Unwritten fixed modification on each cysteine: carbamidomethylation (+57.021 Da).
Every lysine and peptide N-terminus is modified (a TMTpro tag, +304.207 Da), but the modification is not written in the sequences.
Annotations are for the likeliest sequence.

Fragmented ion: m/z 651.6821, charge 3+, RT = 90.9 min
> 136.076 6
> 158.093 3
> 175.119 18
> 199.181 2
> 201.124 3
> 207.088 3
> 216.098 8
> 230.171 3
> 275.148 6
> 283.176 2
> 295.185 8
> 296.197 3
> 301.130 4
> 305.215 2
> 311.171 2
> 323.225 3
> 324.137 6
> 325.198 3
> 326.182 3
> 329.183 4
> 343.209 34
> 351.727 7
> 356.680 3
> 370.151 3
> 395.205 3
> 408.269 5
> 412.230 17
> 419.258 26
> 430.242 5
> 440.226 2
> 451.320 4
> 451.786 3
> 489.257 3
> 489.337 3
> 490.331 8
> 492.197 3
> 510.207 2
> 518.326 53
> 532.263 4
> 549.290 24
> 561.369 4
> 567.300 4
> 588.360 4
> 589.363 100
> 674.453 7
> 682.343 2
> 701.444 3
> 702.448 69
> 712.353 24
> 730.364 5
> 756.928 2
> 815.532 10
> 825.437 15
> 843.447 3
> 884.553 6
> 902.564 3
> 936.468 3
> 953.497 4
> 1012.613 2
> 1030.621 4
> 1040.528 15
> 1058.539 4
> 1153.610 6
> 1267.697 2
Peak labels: none
Candidate sequences: no reliable match
Measured neutral mass: 1952.024 Da

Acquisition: Derived from Mus musculus. Sample details: run type: fraction series; material: leukemia cells from xenograft; health: CRLF2-rearranged Ph-like B-cell acute lymphoblastic leukemia; treatment: ruxolitinib in vivo; extract: TiO2 phosphopeptide enrichment; mixed channels: ruxolitinib 0, 3, 7, 28, 56 days in two xenograft models; fraction: 12. Enzyme used for proteolysis: trypsin. Peptides were fragmented with HCD and the spectra were recorded on Q Exactive HF.